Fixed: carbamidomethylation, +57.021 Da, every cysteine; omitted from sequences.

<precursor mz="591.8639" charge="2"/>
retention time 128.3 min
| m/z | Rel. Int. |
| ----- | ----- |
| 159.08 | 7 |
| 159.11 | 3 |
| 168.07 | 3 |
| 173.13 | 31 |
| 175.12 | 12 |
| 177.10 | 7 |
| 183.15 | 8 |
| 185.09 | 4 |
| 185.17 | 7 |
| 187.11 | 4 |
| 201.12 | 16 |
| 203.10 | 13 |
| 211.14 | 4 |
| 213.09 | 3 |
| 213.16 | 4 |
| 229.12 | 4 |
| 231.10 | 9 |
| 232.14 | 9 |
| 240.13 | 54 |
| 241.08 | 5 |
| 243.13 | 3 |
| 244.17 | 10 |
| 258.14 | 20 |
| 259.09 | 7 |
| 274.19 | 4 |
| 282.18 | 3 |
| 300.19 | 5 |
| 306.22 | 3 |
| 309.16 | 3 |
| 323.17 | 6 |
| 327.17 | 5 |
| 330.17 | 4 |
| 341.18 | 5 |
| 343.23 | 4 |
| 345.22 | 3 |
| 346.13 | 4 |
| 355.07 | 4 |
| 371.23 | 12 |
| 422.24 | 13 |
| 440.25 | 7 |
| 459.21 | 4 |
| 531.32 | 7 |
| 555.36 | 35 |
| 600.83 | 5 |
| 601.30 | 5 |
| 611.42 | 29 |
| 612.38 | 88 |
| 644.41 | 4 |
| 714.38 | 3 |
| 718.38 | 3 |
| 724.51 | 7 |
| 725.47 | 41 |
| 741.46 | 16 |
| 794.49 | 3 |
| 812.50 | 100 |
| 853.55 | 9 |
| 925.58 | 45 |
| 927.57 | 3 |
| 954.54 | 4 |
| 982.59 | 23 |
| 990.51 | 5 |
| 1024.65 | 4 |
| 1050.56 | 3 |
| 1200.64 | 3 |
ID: ASVLSLGPLLGR
Estimated probability: 99%
Calculated mass: 1181.7132 Da; Precursor error: +0.0 ppm; Matched intensity: 62%; Bonds covered: 9 of 11; Precursor neutral mass: 1181.713 Da; Order not shown by the fragments: A1-S2, P8-L9
Fragment annotation: y8 812.50, y6 612.38, b3-18 240.13, y9 925.58, y7 725.47, y5 555.36, b3 258.14, y1 175.12, b4 371.23, y2 232.14, int. PL-28 183.15, b2 159.08, b5-18 440.25, int. VL-28 185.17, int. SVL 300.19, int. VL 213.16, int. SV 187.11, y10 1024.65, int. PL 211.14, a4 343.23, y3 345.22, y8-18 794.49, int. SV-28 159.11, int. SVL-18 282.18
Likely co-fragmented peptide: SIEELPLILR/2 at m/z 591.86, with b2 201.12, b3 330.17, b4 459.21, y5 611.42, y6 724.51, y7 853.55, y8 982.59

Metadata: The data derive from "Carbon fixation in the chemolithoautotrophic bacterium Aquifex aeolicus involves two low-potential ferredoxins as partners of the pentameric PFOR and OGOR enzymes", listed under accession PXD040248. Species of origin: Aquifex aeolicus. Peptides were produced with trypsin as the protease. Data were collected with HCD fragmentation on Q Exactive.